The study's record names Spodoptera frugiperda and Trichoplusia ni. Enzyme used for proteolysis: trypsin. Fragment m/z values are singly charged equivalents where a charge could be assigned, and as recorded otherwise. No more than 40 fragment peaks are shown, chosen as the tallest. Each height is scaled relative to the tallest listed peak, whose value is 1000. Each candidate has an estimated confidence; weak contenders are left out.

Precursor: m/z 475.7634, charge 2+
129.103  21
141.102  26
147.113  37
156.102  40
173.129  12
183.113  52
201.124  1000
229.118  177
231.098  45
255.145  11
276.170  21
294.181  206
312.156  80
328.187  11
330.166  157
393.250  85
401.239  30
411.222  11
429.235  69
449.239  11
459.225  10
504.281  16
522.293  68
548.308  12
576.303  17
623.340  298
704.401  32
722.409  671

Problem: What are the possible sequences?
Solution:
- DIVTEVFK: 99%

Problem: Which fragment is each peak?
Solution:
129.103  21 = y(1)-H2O+
141.102  26 = ?
147.113  37 = y(1)+
156.102  40 = ?
173.129  12 = ?
183.113  52 = ?
201.124  1000 = a(2)+
229.118  177 = b(2)+
231.098  45 = internal-TE
255.145  11 = ?
276.170  21 = y(2)-H2O+
294.181  206 = y(2)+
312.156  80 = internal-VTE-H2O
328.187  11 = b(3)+
330.166  157 = internal-VTE
393.250  85 = y(3)+
401.239  30 = a(4)+
411.222  11 = b(4)-H2O+
429.235  69 = b(4)+
449.239  11 = ?
459.225  10 = ?
504.281  16 = y(4)-H2O+
522.293  68 = y(4)+
548.308  12 = ?
576.303  17 = ?
623.340  298 = y(5)+
704.401  32 = y(6)-H2O+
722.409  671 = y(6)+

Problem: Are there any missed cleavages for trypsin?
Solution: No site was missed.

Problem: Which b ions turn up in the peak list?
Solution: b2, b3 and b4.